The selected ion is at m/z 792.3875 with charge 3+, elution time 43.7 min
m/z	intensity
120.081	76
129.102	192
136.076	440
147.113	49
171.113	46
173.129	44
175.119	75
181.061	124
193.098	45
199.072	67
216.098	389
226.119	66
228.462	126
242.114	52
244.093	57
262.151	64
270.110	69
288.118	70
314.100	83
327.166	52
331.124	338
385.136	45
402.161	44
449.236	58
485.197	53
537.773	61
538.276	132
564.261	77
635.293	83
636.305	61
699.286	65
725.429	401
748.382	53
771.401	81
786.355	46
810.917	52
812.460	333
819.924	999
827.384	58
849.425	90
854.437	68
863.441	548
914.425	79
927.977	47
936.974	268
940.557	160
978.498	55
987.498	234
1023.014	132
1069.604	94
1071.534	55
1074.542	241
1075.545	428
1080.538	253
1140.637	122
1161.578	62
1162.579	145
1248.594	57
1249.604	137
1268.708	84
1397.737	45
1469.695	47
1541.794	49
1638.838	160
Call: SQDATFSPGSEQAEKSPGPIVSR (99%)
Molecular formula: C100H159N29O38 | Intensity explained: 63% | Protein: Zinc finger C3HC-type protein 1 (ZC3HC1, Q86WB0) | Species: Homo sapiens | Order not shown by the fragments: S1-Q2, G9-S10, E11-Q12, P17-V21
Marked peaks: 175.119 [y_1]; 262.151 [y_2]; 725.429 [y_7]; 812.460 [y_8]; 940.557 [y_9]; 1069.604 [y_10]; 1140.637 [y_11]; 1397.737 [y_13]; 1541.794 [y_15]; 771.401 [y_15 2+]; 1638.838 [y_16]; 819.924 [y_16 2+]; 863.441 [y_17 2+]; 936.974 [y_18 2+]; 987.498 [y_19 2+]; 1023.014 [y_20 2+]; 1080.538 [y_21 2+]; 216.098 [b_2]; 331.124 [b_3]; 402.161 [b_4]; 810.917 [y_16-H2O 2+]; 854.437 [y_17-H2O 2+]; 927.977 [y_18-H2O 2+]; 978.498 [y_19-H2O 2+]; 1071.534 [y_21-H2O 2+]; 199.072 [b_2-NH3]; 314.100 [b_3-NH3]; 385.136 [b_4-NH3]; 485.197 [b_5-H2O]; 242.114 [int. SPG]; 244.093 [int. QD]; 270.110 [int. DAT-H2O]; 288.118 [int. DAT]; 120.081 [F immonium]
Another precursor seems to contribute: IGYSSPQTLADQSSK, charge 2, m/z 791.39; its peaks: 147.113 [y_1]; 171.113 [b_2]; 449.236 [y_4]; 564.261 [y_5]; 748.382 [y_7]; 849.425 [y_8]; 1074.542 [y_10]; 1161.578 [y_11]

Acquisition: Organism of origin: Homo sapiens. Recorded for this sample: strain: HEK-293T; material: nuclear extract; extract: mNeonGreen-Trap immunoprecipitation. Proteins were subjected to digestion with trypsin. These are HCD spectra acquired on Orbitrap Exploris 480.